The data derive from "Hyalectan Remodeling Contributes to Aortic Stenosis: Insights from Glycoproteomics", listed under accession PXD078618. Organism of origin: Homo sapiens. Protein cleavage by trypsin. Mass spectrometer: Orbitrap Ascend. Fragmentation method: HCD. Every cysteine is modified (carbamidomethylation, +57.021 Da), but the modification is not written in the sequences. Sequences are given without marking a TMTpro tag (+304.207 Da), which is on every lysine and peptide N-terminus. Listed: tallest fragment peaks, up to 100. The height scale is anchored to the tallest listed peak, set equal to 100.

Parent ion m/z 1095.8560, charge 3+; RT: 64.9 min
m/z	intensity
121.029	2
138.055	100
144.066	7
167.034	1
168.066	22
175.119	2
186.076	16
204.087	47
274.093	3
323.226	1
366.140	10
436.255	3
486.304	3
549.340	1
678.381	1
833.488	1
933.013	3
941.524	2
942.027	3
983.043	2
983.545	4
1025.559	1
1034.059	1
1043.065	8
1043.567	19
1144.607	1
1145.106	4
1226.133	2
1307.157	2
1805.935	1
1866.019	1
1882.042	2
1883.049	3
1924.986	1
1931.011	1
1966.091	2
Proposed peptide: MIENGSLSFLPTLR, glycosylated (about 1404 Da of glycan, composition uncertain)
Estimated probability: 90%
Fragment matches: 138.055 = ox HexNAc fragment; 144.066 = ox HexNAc fragment; 168.066 = ox HexNAc-2H2O; 175.119 = y1; 186.076 = ox HexNAc-H2O; 204.087 = ox HexNAc; 366.140 = ox HexHexNAc; 436.255 = b1; 486.304 = y4; 549.340 = b2; 678.381 = b3; 833.488 = y7; 941.524 = Y0++; 942.027 = Y0++ iso1; 1043.065 = Y1++; 1043.567 = Y1++ iso1; 1144.607 = Y2++; 1882.042 = Y0; 1883.049 = Y0 iso1